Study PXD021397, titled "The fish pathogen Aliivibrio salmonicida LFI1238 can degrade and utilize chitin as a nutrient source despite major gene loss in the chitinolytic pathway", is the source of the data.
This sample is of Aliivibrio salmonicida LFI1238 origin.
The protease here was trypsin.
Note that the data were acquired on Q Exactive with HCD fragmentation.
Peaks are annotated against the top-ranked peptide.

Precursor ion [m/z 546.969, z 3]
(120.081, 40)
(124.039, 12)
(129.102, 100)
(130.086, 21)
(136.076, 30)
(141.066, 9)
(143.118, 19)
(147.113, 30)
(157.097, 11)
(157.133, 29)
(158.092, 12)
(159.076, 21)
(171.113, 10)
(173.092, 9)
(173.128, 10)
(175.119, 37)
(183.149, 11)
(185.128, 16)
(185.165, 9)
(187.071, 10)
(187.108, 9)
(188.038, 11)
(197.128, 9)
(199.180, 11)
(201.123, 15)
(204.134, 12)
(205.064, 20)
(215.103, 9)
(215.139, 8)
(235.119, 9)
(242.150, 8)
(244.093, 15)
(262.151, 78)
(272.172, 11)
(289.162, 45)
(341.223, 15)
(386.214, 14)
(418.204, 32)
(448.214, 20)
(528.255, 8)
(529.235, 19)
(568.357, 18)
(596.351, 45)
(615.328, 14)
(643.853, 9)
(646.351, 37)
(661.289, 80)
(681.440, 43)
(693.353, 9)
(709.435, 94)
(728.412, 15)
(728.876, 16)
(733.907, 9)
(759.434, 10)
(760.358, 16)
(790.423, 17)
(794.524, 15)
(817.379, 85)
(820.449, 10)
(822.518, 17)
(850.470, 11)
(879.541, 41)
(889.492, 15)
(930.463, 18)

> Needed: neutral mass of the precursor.
Applying (m/z − 1.00728) × 3 yields 1637.885 Da.

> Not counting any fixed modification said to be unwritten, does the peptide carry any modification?
No.

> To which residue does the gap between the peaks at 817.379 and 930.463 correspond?
gap=113.084; residue=leucine or isoleucine (L/I); residue mass=113.084

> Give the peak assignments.
y1 at 175.12, y3 at 289.16, y4 at 418.20, y6 at 661.29, y7 at 760.36, y8 at 817.38, y9 at 930.46, y14++ at 733.91, b2 at 173.09, b4 at 386.21, b6 at 596.35, b7 at 709.44, b8 at 822.52, b9 at 879.54, y1-NH3 at 158.09, y5-H2O at 528.26, y5-NH3 at 529.24, a6 at 568.36, a7 at 681.44, a8 at 794.52, internal-EGG at 244.09

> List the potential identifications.
* ATGRPIIIGVDQEGGR | near certain, 99%

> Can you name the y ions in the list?
y1, y3, y4, y6, y7, y8, y9 and y14.

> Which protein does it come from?
Beta-hexosaminidase (nagZ, B6ERJ6), residues 52 to 67.

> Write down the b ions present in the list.
b2, b4, b6, b7, b8 and b9.

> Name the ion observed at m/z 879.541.
m/z 879.541, ion b9, the first 9 residues (ATGRPIIIG), charge 1+.